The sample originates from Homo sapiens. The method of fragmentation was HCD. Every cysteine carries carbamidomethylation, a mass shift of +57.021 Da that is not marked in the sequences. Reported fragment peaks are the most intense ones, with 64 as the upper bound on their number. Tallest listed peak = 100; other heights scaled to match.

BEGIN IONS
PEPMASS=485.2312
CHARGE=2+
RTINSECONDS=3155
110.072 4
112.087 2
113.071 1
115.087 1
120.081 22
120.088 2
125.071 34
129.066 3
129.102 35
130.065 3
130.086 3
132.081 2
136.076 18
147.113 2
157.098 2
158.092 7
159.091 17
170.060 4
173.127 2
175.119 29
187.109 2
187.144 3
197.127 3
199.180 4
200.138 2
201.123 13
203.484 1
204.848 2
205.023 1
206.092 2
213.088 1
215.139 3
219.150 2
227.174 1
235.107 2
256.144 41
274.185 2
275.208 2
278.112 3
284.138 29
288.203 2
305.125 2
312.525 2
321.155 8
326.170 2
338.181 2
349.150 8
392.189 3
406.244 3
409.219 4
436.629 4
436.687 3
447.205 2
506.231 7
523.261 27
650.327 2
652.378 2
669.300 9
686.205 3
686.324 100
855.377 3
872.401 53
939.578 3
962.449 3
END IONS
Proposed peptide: PWYNAYR
Match probability: 0.99
Elemental formula: C47H60N12O11 | Calculated monoisotopic mass: 968.4505 Da | Precursor mass error: -2.7 ppm | Share of listed intensity explained: 66% | Bonds covered: 6 of 6 | Species: Homo sapiens
Explained peaks: {"175.119": "y1", "338.181": "y2", "409.219": "y3", "523.261": "y4", "686.324": "y5", "872.401": "y6", "284.138": "b2", "447.205": "b3", "158.092": "y1-NH3", "321.155": "y2-NH3", "392.189": "y3-NH3", "506.231": "y4-NH3", "669.300": "y5-NH3", "855.377": "y6-NH3", "256.144": "a2", "235.107": "int(AY)", "278.112": "int(YN)", "349.150": "int(YNA)", "112.087": "R-NH3 immonium", "136.076": "Y immonium", "159.091": "W immonium"}